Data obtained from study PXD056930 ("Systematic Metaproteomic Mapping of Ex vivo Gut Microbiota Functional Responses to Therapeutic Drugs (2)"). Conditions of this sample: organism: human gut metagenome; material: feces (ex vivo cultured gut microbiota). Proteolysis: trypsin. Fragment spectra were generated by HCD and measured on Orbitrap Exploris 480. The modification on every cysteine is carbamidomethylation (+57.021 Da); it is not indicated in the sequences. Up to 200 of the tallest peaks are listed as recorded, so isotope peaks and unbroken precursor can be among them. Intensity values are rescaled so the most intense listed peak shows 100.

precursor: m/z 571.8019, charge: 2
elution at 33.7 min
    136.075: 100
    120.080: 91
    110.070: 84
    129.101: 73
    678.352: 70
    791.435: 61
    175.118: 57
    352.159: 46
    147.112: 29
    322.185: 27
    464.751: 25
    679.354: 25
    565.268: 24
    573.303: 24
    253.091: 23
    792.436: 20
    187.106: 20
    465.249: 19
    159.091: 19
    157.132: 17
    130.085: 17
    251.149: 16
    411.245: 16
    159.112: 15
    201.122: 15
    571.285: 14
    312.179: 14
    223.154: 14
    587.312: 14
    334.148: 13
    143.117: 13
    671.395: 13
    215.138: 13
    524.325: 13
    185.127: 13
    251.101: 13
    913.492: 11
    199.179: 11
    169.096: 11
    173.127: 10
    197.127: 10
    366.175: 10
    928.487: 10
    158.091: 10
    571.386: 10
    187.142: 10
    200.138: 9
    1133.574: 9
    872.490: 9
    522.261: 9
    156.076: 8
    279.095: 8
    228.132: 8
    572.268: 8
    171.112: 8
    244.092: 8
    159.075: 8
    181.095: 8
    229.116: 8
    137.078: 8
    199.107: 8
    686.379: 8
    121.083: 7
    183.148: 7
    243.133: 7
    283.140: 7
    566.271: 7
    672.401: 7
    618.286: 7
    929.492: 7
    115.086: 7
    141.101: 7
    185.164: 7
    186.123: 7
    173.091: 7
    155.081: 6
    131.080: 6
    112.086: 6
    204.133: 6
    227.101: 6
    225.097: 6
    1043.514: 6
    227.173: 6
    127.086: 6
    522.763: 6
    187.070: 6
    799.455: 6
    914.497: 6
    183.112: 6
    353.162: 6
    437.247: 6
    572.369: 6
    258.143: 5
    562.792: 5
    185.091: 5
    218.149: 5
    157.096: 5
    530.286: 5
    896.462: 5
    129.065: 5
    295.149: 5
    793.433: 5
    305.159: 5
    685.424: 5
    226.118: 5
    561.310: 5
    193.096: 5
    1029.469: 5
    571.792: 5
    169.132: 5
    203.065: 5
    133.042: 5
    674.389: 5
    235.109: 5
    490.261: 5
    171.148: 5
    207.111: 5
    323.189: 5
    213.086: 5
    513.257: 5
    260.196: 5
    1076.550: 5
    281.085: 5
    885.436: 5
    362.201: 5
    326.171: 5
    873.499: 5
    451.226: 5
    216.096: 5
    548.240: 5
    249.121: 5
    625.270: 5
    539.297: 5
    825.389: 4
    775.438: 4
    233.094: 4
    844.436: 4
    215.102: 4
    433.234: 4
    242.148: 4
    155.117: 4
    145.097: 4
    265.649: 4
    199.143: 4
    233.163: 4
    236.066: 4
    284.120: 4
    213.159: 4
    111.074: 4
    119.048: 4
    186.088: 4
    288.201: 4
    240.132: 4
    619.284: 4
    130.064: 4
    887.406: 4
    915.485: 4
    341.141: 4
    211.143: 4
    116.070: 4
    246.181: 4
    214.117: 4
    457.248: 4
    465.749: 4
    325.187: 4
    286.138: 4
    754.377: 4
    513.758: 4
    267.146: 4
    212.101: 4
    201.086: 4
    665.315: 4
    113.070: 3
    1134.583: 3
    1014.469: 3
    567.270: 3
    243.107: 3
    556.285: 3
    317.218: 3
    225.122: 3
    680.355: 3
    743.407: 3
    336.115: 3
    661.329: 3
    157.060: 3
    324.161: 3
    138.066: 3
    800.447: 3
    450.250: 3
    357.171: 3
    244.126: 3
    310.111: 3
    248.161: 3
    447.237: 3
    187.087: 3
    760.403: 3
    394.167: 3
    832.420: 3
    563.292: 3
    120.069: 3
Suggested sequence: VDHLINEFR, probability 99%
PTMs: none
Elemental formula: C51H79N15O15
Explained intensity: 38%
Cleavages seen: 8 of 8
Cleavage: one end was not made by the enzyme
Residues the ladder does not order: none
Explained peaks: 175.118 [y1]; 322.185 [y2]; 451.226 [y3]; 565.268 [y4]; 283.140 [y4^2+]; 678.352 [y5]; 791.435 [y6]; 928.487 [y7]; 464.751 [y7^2+]; 1043.514 [y8]; 522.261 [y8^2+]; 215.102 [b2]; 352.159 [b3]; 158.091 [y1-NH3]; 305.159 [y2-NH3]; 548.240 [y4-NH3]; 661.329 [y5-NH3]; 513.257 [y8-H2O^2+]; 334.148 [b3-H2O]; 447.237 [b4-H2O]; 187.106 [a2]; 324.161 [a3]; 562.792 [precursor-H2O^2+]; 366.175 [int(DHL)]; 110.070 [immonium H]; 112.086 [immonium R-NH3]; 120.080 [immonium F]; 111.074 [immonium H M+1]; 121.083 [immonium F M+1]; 323.189 [y2 M+1]; 353.162 [b3 M+1]; 465.249 [y7^2+ M+1]; 465.749 [y7^2+ M+2]; 513.758 [y8-H2O^2+ M+1]; 522.763 [y8^2+ M+1]; 563.292 [precursor-H2O^2+ M+1]; 566.271 [y4 M+1]; 567.270 [y4 M+2]; 679.354 [y5 M+1]; 680.355 [y5 M+2]; 792.436 [y6 M+1]; 793.433 [y6 M+2]; 929.492 [y7 M+1]